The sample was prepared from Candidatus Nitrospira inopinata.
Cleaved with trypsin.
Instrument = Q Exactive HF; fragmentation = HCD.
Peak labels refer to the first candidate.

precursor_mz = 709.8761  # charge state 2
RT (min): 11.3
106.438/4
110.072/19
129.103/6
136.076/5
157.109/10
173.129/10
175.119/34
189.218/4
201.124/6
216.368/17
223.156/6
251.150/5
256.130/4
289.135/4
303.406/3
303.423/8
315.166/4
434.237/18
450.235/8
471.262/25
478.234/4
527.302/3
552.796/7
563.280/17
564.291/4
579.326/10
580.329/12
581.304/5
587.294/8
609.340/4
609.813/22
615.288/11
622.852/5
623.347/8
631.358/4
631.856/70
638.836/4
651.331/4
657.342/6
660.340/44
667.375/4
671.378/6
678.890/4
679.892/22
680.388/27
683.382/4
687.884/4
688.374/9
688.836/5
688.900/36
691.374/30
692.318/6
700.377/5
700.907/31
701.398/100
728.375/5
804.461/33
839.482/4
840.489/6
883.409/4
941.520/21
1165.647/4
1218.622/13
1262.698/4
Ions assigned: H immonium at 110.072, Y immonium at 136.076, y1-18 at 157.109, a2 at 173.129, y1 at 175.119, b2 at 201.124, internal-HL-28 at 223.156, internal-HL at 251.150, b4 at 315.166, y4 at 434.237, a5 at 450.235, y8^2 at 471.262, b5 at 478.234, y9^2 at 552.796, y5 at 563.280, y10^2 at 581.304, a6 at 587.294, y11^2 at 609.813, b6 at 615.288, y12-18^2 at 651.331, y12^2 at 660.340, y6 at 691.374, a7 at 700.377, b7 at 728.375, y7 at 804.461, y8 at 941.520, y11 at 1218.622
Assignment: VTGGYHLKETGTR [0.99]
Modified residues: none
Calculated monoisotopic mass: 1417.7314 Da
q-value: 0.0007
Organism: Candidatus Nitrospira
Order not shown by the fragments: T10-T12